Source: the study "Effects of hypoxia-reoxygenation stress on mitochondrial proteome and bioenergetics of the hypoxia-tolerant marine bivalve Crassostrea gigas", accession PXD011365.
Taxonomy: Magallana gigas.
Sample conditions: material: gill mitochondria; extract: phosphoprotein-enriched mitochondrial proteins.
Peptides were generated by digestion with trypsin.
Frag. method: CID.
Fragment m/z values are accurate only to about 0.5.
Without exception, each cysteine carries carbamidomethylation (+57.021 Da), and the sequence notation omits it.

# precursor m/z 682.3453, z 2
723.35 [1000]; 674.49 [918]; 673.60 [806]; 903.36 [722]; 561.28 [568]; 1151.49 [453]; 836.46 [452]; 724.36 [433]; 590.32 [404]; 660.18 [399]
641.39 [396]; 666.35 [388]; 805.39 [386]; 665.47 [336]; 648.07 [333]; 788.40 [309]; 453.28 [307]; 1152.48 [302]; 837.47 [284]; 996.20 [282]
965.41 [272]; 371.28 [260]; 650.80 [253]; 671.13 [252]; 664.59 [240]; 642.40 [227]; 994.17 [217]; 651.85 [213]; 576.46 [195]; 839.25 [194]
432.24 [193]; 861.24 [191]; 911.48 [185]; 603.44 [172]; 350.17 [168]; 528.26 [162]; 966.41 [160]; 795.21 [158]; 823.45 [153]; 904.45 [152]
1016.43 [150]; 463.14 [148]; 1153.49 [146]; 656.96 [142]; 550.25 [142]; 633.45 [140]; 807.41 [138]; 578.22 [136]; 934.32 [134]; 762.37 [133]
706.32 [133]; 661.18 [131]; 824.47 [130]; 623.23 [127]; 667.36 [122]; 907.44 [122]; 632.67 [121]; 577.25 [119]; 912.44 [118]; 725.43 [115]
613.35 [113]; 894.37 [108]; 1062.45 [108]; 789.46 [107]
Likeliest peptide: VLGEEIGNVYDR
Estimated confidence: 0.99
Formula: C59H94N16O21 | Theoretical neutral mass: 1362.6779 Da | Intensity explained: 39% | Cleavages seen: 6 of 11 | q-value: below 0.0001 | Stretches of unproven order: V1-L2, G3-E4, N8-V9, Y10-R12
Ions assigned:
723.35	y6
673.60	precursor-H2O²⁺
1151.49	y10
836.46	y7
724.36	y6 iso1
641.39	b6
666.35	y5
453.28	y3
1152.48	y10 iso1
837.47	y7 iso1
965.41	y8
371.28	a4
576.46	y10²⁺
911.48	b9
528.26	b5
966.41	y8 iso1
706.32	y6-NH3
667.36	y5 iso1
912.44	b9 iso1
613.35	a6